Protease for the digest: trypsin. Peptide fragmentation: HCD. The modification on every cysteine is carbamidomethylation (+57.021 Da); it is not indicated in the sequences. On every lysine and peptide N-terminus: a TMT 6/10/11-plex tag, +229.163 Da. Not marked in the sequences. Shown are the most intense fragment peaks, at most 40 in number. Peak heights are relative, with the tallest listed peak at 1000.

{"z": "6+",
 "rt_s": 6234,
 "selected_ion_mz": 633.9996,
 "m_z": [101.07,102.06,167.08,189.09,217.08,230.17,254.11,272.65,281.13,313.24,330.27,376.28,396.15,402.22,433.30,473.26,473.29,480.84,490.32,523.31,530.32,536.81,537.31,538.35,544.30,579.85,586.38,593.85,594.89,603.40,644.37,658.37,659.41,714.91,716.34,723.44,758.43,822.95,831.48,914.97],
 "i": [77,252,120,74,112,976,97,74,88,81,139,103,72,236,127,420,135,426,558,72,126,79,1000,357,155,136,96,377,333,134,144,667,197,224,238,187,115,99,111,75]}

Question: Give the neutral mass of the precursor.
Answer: The expression (m/z − 1.00728) × 6 evaluates to 3797.954 Da.

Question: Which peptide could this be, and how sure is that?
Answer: GDAAGDKLELSEDS[+79.9663]PNSEQELDKIGGK
Confidence: probable

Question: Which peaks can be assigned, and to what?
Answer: b7^2+ (537.31), intact tag (230.17), b9^2+ (658.37), y3 (490.32), y5^2+ (480.84), b3 (473.26), b8^2+ (593.85), y6^2+ (538.35), y7^2+ (594.89), Imm-E (102.06), b6 (716.34), b2 (402.22), b10^2+ (714.91), y8^2+ (659.41), y9^2+ (723.44), b4 (544.30), y3-NH3 (473.29), y4 (603.40), y2 (433.30), int(GDK) (530.32), b11^2+ (758.43), int(SE) (217.08), y11^2+ (831.48), y1 (376.28), b12^2+ (822.95), y4-NH3 (586.38), Imm-Q (101.07), b14-H3PO4^2+ (914.97), int(SE-CO) (189.09)

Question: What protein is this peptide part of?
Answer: Sickle tail protein (Skt, A2AQ25), residues 1022 to 1048 (shared; other genes: 1).

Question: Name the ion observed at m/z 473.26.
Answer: The ion at m/z 473.26 is b3, corresponding to the first 3 residues (GDA), charge 1+.